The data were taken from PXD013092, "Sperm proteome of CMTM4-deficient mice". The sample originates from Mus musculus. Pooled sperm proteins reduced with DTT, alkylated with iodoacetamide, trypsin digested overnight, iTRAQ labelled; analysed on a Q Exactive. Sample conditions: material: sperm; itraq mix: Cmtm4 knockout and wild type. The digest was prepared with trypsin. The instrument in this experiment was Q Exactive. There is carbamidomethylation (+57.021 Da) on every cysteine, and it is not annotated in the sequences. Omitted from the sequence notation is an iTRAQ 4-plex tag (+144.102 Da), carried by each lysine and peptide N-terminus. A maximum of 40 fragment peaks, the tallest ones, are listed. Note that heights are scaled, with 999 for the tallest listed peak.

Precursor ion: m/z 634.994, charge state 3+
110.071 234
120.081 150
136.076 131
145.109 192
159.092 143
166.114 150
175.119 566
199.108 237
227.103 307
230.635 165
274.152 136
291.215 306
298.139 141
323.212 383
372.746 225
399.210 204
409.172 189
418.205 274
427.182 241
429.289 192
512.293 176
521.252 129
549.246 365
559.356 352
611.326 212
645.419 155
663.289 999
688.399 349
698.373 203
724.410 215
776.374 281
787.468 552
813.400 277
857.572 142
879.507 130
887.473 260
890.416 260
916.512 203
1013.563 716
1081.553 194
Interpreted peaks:
175.12  y1+
559.36  y5+
688.40  y6+
787.47  y7+
916.51  y8+
1013.56  y9+
274.15  b1+
418.21  b3+
549.25  b4+
663.29  b5+
776.37  b6+
890.42  b7+
521.25  a4+
199.11  int(PE-CO)
227.10  int(PE)
145.11  intact tag
Rank 1: ESGMNLNPEVEGTLIR (99%)
PTMs: only the fixed ones
Chemical formula: C77[13C]3H135N22[15N]O28S
Monoisotopic mass: 1901.9639 Da
Intensity explained: 55%
Backbone bonds with an ion: 11 of 15
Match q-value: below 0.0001
Source protein: Ribosome-recycling factor, mitochondrial (Mrrf, Q9D6S7)
Protein positions: 164-179
Protein's organism: Mus musculus
Order not fixed by the main ion series: S2-G3, G12-I15